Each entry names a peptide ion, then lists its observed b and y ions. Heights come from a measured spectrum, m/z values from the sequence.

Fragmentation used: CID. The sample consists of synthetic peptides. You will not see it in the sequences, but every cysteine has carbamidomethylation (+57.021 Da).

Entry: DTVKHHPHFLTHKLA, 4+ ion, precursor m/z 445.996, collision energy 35
166.1206 (1) y3 2+
194.4396 (1) b5 3+
203.1390 (5) y2
217.0819 (6) b2
228.1464 (3) y6 3+
234.6501 (17) y4 2+
240.1259 (1) b6 3+
272.4768 (1) b7 3+
277.1692 (1) y7 3+
285.1739 (8) y5 2+
291.1557 (2) b5 2+
316.1503 (3) b3
318.1631 (1) b8 3+
331.2340 (11) y3
341.7159 (4) y6 2+
355.2064 (100) y9 3+
359.6852 (18) b6 2+
367.1859 (9) b9 3+
408.2116 (12) b7 2+
415.2502 (18) y7 2+
438.5632 (6) b11 3+
446.5790 (1) y11 3+
468.2929 (28) y4
476.7410 (15) b8 2+
483.7796 (13) y8 2+
489.2773 (13) y12 3+
522.3002 (56) y13 3+
526.9478 (30) b13 3+
532.3060 (78) y9 2+
550.2752 (54) b9 2+
564.6425 (65) b14 3+
569.3406 (30) y5
581.3042 (5) b5
600.8354 (6) y10 2+
606.8173 (18) b10 2+
657.3411 (6) b11 2+
669.3649 (8) y11 2+
682.4246 (6) y6
718.3631 (20) b6
725.8705 (3) b12 2+
733.4124 (2) y12 2+
789.9180 (1) b13 2+
815.4158 (1) b7
829.4930 (2) y7
833.4705 (1) y14 2+
846.4601 (1) b14 2+
952.4748 (1) b8
966.5519 (1) y8
1063.6047 (1) y9

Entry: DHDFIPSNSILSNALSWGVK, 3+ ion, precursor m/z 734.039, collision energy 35
245.1446 (1) y4 2+
246.1812 (5) y2
253.0931 (1) b2
258.0979 (1) b4 2+
303.2027 (21) y3
345.2027 (1) y6 2+
363.1663 (1) b6 2+
368.1201 (3) b3
463.7038 (1) b8 2+
481.2587 (6) y9 2+
489.2820 (33) y4
507.2198 (7) b9 2+
515.1885 (3) b4
537.8007 (20) y10 2+
563.7618 (25) b10 2+
576.3140 (56) y5
594.3428 (5) y11 2+
620.3038 (54) b11 2+
628.2725 (38) b5
637.8588 (4) y12 2+
663.8199 (29) b12 2+
689.3981 (53) y6
720.8413 (14) b13 2+
725.3253 (31) b6
738.3963 (2) y14 2+
756.3599 (71) b14 2+
760.4352 (25) y7
786.9227 (26) y15 2+
812.9019 (100) b15 2+
874.4781 (29) y8
926.4003 (7) b8
961.5101 (51) y9
974.5124 (2) y18 2+
977.9683 (17) b18 2+
1013.4323 (15) b9
1043.0419 (1) y19 2+
1074.5942 (39) y10
1126.5164 (14) b10
1187.6783 (2) y11
1239.6005 (3) b11
1274.7103 (1) y12
1326.6324 (1) b12
1475.7853 (1) y14
1572.8380 (1) y15
1624.7965 (1) b15
1711.8286 (1) b16

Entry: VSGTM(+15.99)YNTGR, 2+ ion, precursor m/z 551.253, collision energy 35
175.1190 (2) y1
187.1077 (13) b2
232.1404 (11) y2
244.1292 (2) b3
333.1881 (20) y3
345.1768 (8) b4
379.1685 (24) y6 2+
429.6924 (21) y7 2+
447.2310 (39) y4
458.2031 (75) y8 2+
501.7191 (100) y9 2+
610.2944 (71) y5
655.2756 (8) b6
757.3298 (56) y6
769.3185 (10) b7
858.3774 (15) y7
870.3662 (3) b8
915.3989 (81) y8
927.3876 (1) b9
1002.4309 (18) y9

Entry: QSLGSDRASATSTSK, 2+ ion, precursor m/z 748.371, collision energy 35
216.0979 (6) b2
234.1448 (20) y2
329.1819 (9) b3
335.1925 (20) y3
341.1743 (3) y7 2+
372.6854 (1) b7 2+
376.6929 (1) y8 2+
386.2034 (5) b4
422.2245 (39) y4
454.7434 (28) y9 2+
473.2354 (2) b5
487.2385 (5) b10 2+
512.2569 (1) y10 2+
523.2722 (28) y5
537.7623 (6) b11 2+
555.7729 (5) y11 2+
584.2836 (16) y12 2+
588.2624 (22) b6
594.3093 (24) y6
631.8022 (16) b13 2+
640.8257 (53) y13 2+
675.3182 (65) b14 2+
681.3414 (21) y7
684.3417 (44) y14 2+
744.3635 (1) b7
752.3785 (9) y8
815.4006 (12) b8
902.4326 (18) b9
908.4796 (100) y9
973.4697 (34) b10
1023.5065 (10) y10
1074.5175 (42) b11
1110.5386 (8) y11
1161.5494 (22) b12
1167.5601 (33) y12
1262.5972 (33) b13
1280.6440 (15) y13
1349.6292 (24) b14
1367.6761 (11) y14

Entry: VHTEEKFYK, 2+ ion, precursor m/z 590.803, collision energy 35
234.1161 (1) b4 2+
237.1346 (47) b2
293.1734 (1) y4 2+
310.1761 (5) y2
338.1823 (6) b3
362.6848 (1) b6 2+
422.2160 (1) y6 2+
457.2445 (10) y3
467.2249 (4) b4
472.7398 (1) y7 2+
517.7507 (9) b8 2+
541.2693 (56) y8 2+
585.3395 (4) y4
596.2675 (2) b5
714.3821 (8) y5
724.3624 (5) b6
843.4247 (17) y6
871.4308 (4) b7
944.4724 (100) y7
1034.4941 (15) b8
1081.5312 (1) y8

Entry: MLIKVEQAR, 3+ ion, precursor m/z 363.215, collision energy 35
175.1190 (1) y1
245.1318 (12) b2
246.1561 (2) y2
252.1323 (1) y4 2+
293.1933 (1) b5 2+
301.6665 (1) y5 2+
357.7146 (1) b6 2+
365.7140 (1) y6 2+
374.2146 (1) y3
421.7439 (1) b7 2+
422.2560 (100) y7 2+
457.2624 (1) b8 2+
478.7980 (76) y8 2+
486.3109 (1) b4
503.2572 (1) y4
585.3793 (1) b5
602.3256 (3) y5
714.4219 (1) b6
730.4206 (1) y6
843.5047 (1) y7

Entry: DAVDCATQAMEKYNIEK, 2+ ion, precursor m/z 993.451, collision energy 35
276.1554 (1) y2
286.1397 (1) b3
389.2395 (8) y3
401.1667 (4) b4
503.2824 (20) y4
561.1973 (5) b5
563.2841 (3) y9 2+
627.3134 (2) y10 2+
632.2344 (10) b6
660.7816 (2) b12 2+
666.3457 (36) y5
677.8372 (9) y11 2+
713.3558 (6) y12 2+
733.2821 (18) b7
742.3132 (2) b13 2+
793.3711 (99) y13 2+
794.4407 (56) y6
799.3347 (7) b14 2+
850.8846 (46) y14 2+
855.8767 (19) b15 2+
861.3407 (85) b8
900.4188 (29) y15 2+
923.4833 (33) y7
932.3778 (27) b9
935.9373 (100) y16 2+
1054.5238 (48) y8
1063.4183 (10) b10
1125.5609 (70) y9
1192.4609 (16) b11
1253.6195 (27) y10
1320.5559 (4) b12
1354.6671 (42) y11
1425.7042 (21) y12
1483.6191 (16) b13
1585.7349 (6) y13
1597.6621 (12) b14
1700.7618 (10) y14
1710.7462 (15) b15
1839.7888 (7) b16

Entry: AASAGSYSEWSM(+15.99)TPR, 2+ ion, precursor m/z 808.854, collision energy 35
230.1135 (1) b3
272.1717 (18) y2
301.1506 (2) b4
358.1721 (3) b5
373.2194 (30) y3
445.2041 (4) b6
461.7080 (1) y7 2+
520.2548 (22) y4
586.7557 (1) y9 2+
607.2868 (76) y5
608.2675 (28) b7
630.2717 (2) y10 2+
658.7824 (9) y11 2+
694.3010 (27) y12 2+
695.2995 (5) b8
737.8170 (52) y13 2+
773.3356 (4) y14 2+
793.3661 (65) y6
824.3421 (6) b9
922.4088 (34) y7
1009.4407 (100) y8
1010.4214 (54) b10
1097.4534 (9) b11
1172.5040 (41) y9
1244.4888 (21) b12
1259.5361 (21) y10
1316.5576 (35) y11
1345.5365 (22) b13
1387.5947 (2) y12
1442.5892 (1) b14
1474.6267 (1) y13

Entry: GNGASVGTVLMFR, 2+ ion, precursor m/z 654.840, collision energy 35
229.0931 (3) b3
300.1302 (3) b4
322.1874 (15) y2
387.1623 (3) b5
412.2284 (1) y7 2+
453.2278 (28) y3
486.2307 (9) b6
505.2786 (1) y9 2+
540.7972 (4) y10 2+
543.2521 (3) b7
566.3119 (35) y4
569.3079 (6) y11 2+
626.3293 (11) y12 2+
644.2998 (3) b8
665.3803 (16) y5
743.3682 (6) b9
766.4280 (15) y6
823.4495 (100) y7
856.4523 (9) b10
922.5179 (23) y8
987.4928 (7) b11
1009.5499 (32) y9
1080.5870 (3) y10
1134.5612 (4) b12
1137.6085 (3) y11
1251.6514 (1) y12